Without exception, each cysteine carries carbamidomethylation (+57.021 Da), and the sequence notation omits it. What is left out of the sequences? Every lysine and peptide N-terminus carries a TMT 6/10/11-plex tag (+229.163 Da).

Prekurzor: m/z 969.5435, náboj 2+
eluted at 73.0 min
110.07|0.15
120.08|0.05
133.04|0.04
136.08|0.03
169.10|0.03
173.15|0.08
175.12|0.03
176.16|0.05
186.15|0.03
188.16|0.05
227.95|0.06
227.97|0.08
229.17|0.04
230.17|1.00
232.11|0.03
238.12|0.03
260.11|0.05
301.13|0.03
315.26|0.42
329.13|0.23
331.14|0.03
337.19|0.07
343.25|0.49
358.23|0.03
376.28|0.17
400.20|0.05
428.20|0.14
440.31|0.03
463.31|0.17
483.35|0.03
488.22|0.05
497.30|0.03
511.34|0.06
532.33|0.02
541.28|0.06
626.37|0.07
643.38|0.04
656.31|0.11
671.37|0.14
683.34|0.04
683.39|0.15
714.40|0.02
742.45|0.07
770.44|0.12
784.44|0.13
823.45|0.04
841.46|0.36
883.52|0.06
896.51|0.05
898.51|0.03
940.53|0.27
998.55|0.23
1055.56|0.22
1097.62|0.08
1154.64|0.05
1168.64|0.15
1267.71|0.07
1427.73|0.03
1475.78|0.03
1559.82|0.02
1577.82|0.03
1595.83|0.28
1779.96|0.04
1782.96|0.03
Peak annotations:
  376.28 y1
  463.31 y2
  626.37 y3
  683.39 y4
  784.44 y5
  841.46 y6
  940.53 y7
  1055.56 y8
  1168.64 y9
  1267.71 y10
  1427.73 y11
  1595.83 y13
  343.25 b1
  440.31 b2
  511.34 b3
  671.37 b4
  770.44 b5
  883.52 b6
  998.55 b7
  1097.62 b8
  1154.64 b9
  1475.78 b12
  823.45 y6-H2O
  1577.82 y13-H2O
  315.26 a1
  483.35 a3
  643.38 a4
  742.45 a5
  169.10 PA internal
  232.11 CV-CO internal
  260.11 CV internal
  329.13 PAC internal
  331.14 ACV internal
  428.20 PACV internal
  488.22 CVID internal
  541.28 PACVI internal
  656.31 PACVID internal
  133.04 imm. C(cam)
  136.08 imm. Y
  230.17 whole tag
Top candidate: LPACVIDVGTGYSK
Conf.: high, 99%
Modified residues: only the fixed ones | Calculated mass: 1937.0698 Da | Explained intensity: 84% | From protein: Actin-related protein 3 (Arp3, P32392) | Location: 5-18 | Protein's organism: Drosophila melanogaster | Observed mass: 1937.072 Da

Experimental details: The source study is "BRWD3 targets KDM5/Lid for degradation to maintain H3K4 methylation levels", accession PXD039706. The sample was prepared from Drosophila melanogaster. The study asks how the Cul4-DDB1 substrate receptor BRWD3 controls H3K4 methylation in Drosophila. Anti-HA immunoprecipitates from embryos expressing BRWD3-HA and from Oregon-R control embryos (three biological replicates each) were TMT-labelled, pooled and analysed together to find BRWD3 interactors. Sample details: material: embryos; time: 18-24 h after egg laying; extract: anti-HA immunoprecipitation; mixed conditions: BRWD3-HA IP and Oregon-R control IP, 3 replicates each. Peptides were generated by digestion with trypsin. MS instrument: Orbitrap Fusion | fragmentation: HCD.